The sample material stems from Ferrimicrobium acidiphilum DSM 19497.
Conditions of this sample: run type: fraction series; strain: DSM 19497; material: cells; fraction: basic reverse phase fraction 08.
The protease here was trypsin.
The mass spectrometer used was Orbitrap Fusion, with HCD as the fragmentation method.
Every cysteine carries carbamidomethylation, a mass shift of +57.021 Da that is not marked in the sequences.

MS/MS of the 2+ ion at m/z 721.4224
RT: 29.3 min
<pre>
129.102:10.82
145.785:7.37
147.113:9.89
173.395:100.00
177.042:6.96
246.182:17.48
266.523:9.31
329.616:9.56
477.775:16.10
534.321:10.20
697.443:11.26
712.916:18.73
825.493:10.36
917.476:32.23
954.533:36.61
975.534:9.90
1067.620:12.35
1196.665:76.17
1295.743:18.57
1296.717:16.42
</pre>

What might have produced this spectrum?
RSQLLVQELEVK
Estimated confidence: 99%

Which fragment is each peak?
y1 +K at 147.113; y2 +V at 246.182; b6 at 697.443; b7 +Q at 825.493; b8 +E at 954.533; b8++ at 477.775; b9 +L at 1067.620; b9++ at 534.321; b10 +E at 1196.665; b11 +V at 1295.743; y1-H2O at 129.102; precursor-NH3++ at 712.916

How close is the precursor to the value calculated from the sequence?
Expected m/z 721.4223; deviation +0.2 ppm.

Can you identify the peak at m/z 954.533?
The peak at m/z 954.533 is assigned to b8, which represents the first 8 residues (RSQLLVQE), charge 1+.

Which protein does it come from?
Dihydroorotate dehydrogenase (pyrDB, A0A0D8FTT5), residues 277 to 288.

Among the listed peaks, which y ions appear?
y1 and y2.